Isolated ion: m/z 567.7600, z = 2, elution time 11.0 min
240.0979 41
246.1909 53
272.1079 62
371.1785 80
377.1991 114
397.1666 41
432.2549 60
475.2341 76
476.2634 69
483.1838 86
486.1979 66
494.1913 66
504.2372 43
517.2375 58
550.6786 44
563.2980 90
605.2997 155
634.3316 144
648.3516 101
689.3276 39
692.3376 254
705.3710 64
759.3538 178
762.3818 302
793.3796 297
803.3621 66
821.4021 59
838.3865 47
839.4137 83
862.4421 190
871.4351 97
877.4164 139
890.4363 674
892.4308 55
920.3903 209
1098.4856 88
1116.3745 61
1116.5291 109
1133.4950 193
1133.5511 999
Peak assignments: [(377.1991, "y3 +MAR"), (476.2634, "y4 +V"), (605.2997, "y5 +E"), (692.3376, "y6 +S"), (793.3796, "y7 +T"), (890.4363, "y8 +P")]
Suggested sequence: EDPTSEVMAR
ID confidence: 99%
Theoretical neutral mass: 1133.5023 Da
Precursor error: +2.8 ppm
Matched intensity: 28%
Bond coverage: 6 of 9
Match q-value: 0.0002
Protein: 6-carboxy-5,6,7,8-tetrahydropterin synthase (Amuc_2146, B2UPS6)
Measured neutral mass: 1133.505 Da
Order not fixed by the main ion series: E1-D2, M8-R10

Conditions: Biological source: Akkermansia muciniphila ATCC BAA-835. Experimental condition: strain: ATCC BAA-835; treatment: monoculture; medium: BHI base medium; material: cell pellet; time: 24 h. Protease: trypsin. Instrument: timsTOF Pro.